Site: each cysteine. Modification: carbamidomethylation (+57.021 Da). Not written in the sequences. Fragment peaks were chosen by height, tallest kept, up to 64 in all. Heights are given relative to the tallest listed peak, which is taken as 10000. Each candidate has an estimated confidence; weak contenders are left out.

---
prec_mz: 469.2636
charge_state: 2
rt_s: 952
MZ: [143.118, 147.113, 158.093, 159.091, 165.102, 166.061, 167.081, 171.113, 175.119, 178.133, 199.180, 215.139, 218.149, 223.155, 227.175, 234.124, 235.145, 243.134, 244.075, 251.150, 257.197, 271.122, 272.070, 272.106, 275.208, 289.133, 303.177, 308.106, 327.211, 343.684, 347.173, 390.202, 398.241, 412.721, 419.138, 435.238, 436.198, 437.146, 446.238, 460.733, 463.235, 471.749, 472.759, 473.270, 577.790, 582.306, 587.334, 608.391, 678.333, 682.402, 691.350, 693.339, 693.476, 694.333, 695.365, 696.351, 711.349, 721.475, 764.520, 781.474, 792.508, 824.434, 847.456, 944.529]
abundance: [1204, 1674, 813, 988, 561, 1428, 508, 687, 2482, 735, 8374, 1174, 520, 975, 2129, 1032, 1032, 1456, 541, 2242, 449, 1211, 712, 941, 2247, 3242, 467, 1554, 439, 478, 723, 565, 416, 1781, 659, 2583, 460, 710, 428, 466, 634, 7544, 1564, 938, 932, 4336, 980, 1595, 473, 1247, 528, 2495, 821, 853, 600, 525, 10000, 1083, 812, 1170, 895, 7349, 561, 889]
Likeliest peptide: ILEFCKK - secure
Modifications: only the fixed ones
Elemental formula: C43H72N10O11S
Share of listed intensity explained: 54%
Bonds covered: 6 of 6
Ions assigned:
147.11,y1
199.18,a2
215.14,int LE-CO
227.18,b2
243.13,int LE
257.20,y2-H2O
275.21,y2
289.13,int CK
308.11,int FC
347.17,y5-H2O 2+
390.20,int LEF
412.72,y6 2+
419.14,int EFC-H2O
435.24,y3
436.20,int FCK
437.15,int EFC
582.31,y4
693.34,y5-H2O
711.35,y5
824.43,y6
Likely interfering peptide: AVRPIALAK, charge 2, m/z 469.81; its peaks: b2 171.11, y2 218.15, b3 327.21, b6 608.39, b7 721.48, b8 792.51

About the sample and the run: Sample origin: Arabidopsis thaliana. Sample details: strain: Columbia-0; material: germinating seeds; genotype: wild type; extract: total protein, chloroform/methanol precipitation, tryptic digest. Proteins were digested with trypsin. MS2 spectra: HCD, acquired on Q Exactive HF.